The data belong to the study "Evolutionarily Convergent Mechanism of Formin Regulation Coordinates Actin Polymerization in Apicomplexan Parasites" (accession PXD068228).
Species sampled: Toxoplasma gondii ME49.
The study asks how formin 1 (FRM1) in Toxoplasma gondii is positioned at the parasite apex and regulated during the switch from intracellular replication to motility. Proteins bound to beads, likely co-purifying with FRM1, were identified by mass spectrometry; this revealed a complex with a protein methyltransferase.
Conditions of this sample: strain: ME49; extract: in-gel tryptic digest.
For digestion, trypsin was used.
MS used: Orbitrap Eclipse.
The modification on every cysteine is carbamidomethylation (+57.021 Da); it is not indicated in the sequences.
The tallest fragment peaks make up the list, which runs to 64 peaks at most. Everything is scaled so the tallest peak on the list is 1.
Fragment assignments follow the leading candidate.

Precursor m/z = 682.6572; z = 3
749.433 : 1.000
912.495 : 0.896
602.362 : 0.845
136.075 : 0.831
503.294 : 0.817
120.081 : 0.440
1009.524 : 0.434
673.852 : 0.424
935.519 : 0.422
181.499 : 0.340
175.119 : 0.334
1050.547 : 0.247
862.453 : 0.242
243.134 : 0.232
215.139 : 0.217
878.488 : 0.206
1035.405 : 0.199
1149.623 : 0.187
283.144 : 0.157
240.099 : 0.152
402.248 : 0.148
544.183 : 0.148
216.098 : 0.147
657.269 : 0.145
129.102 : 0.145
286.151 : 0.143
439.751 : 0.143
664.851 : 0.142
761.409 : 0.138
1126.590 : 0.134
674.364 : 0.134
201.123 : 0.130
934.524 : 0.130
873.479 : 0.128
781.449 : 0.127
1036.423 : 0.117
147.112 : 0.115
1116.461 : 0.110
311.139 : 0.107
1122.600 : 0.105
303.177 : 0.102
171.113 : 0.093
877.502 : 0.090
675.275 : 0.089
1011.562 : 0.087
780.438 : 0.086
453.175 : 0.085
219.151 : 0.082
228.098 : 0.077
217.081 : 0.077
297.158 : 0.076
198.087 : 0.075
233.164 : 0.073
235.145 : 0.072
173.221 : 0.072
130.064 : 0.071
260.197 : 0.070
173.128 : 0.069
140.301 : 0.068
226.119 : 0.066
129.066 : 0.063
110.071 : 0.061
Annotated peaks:
| m/z | ion |
|---|---|
| 175.119 | y1+ |
| 303.177 | y2+ |
| 402.248 | y3+ |
| 503.294 | y4+ |
| 602.362 | y5+ |
| 749.433 | y6+ |
| 912.495 | y7+ |
| 1011.562 | y8+ |
| 1126.590 | y9+ |
| 675.275 | b6+ |
| 1035.405 | b10+ |
| 286.151 | y2-NH3+ |
| 240.099 | b2-H2O+ |
| 544.183 | b5-H2O+ |
| 657.269 | b6-H2O+ |
| 1116.461 | b11-H2O+ |
| 171.113 | int(GL) |
| 173.128 | int(VT-CO) |
| 198.087 | int(QS-H2O) |
| 201.123 | int(VT) |
| 216.098 | int(QS) |
| 217.081 | int(TD) |
| 283.144 | int(YF-CO) |
| 311.139 | int(YF) |
| 120.081 | imm. F |
| 136.075 | imm. Y |
Best hit: EQSCGLGSTDVYFVTVQR [0.99]
Molecular formula: C87H136N24O31S
Theoretical neutral mass: 2044.9524 Da
Error: -1.3 ppm
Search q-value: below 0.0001
From protein: Uncharacterized protein (TGME49_219710, S8FZD4)
Position in protein: 361-378
Taxon: Toxoplasma gondii
Order taken from the database: E1-L6, G7-T9